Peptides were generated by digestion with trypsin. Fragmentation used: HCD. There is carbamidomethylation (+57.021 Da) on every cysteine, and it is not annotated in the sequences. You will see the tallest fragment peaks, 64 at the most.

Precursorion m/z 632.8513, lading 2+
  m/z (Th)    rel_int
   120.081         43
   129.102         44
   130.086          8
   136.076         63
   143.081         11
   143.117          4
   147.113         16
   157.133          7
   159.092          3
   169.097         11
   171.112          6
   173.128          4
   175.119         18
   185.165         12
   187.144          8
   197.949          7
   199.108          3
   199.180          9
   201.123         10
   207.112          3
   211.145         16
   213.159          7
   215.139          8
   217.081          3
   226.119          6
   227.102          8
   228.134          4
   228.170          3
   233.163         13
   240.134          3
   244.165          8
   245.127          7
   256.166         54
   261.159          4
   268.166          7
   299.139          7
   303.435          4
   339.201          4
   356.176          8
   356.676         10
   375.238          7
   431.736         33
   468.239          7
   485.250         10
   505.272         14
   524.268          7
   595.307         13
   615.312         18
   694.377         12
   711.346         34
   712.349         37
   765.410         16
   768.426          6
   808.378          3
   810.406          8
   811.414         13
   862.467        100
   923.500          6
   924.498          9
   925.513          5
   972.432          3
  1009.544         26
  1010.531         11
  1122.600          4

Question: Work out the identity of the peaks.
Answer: {"147.113": "y1", "524.268": "y4", "595.307": "y5", "694.377": "y6", "765.410": "y7", "862.467": "y8", "431.736": "y8++", "1009.544": "y9", "505.272": "y9++", "143.081": "b2", "256.166": "b3", "129.102": "y1-H2O", "130.086": "y1-NH3", "228.170": "a3", "143.117": "internal-AV-CO", "169.097": "internal-PA", "171.112": "internal-AV", "233.163": "internal-IF-CO", "245.127": "internal-FP", "261.159": "internal-IF", "268.166": "internal-PAV", "339.201": "internal-PAVA", "615.312": "internal-PAVAEF", "120.081": "imm F"}

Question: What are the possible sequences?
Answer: AAIFPAVAEFTK
Match probability: 99%

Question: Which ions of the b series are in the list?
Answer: b2 and b3.

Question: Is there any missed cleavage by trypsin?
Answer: No site was missed.

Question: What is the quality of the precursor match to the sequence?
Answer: +1.4 ppm, based on a calculated m/z of 632.8504.